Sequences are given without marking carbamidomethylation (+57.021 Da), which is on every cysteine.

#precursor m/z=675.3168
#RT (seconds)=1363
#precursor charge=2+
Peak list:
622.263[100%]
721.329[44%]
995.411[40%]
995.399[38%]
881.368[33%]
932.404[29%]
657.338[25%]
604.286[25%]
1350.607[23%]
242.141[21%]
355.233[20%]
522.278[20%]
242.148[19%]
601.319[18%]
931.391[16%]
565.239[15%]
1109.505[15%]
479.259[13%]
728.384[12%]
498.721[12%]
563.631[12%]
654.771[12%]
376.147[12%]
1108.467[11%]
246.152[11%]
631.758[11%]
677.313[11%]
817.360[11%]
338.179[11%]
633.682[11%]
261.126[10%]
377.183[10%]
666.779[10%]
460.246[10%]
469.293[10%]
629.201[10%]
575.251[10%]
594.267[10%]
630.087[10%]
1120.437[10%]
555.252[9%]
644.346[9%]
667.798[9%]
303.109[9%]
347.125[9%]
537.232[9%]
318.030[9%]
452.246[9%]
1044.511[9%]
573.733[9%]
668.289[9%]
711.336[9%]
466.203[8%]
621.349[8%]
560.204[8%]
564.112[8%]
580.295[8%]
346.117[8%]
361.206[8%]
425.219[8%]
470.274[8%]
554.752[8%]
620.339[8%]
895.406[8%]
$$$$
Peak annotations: b3 at 242.15; y2 at 246.15; b4 at 355.23; b5-NH3 at 452.25; y10(2+) at 554.75; y10(2+) iso1 at 555.25; y5 at 565.24; y11(2+) at 604.29; y6 at 622.26; b7-NH3 at 711.34; y7 at 721.33; b7 at 728.38; y8-CH4SO at 817.36; y8 at 881.37; y9 at 995.40; y10 at 1108.47
First choice: AAVINCVGGM(ox)DAR (0.99)
Bond coverage: 8 of 12
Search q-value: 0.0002
Species: Caulobacter vibrioides
Neutral mass: 1348.619 Da

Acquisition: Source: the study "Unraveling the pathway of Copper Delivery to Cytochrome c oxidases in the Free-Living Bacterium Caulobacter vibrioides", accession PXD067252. The sample originates from Caulobacter vibrioides NA1000. The sample: strain: NA1000; material: whole cells. The proteins were cleaved with trypsin. Instrument for these spectra: timsTOF Pro.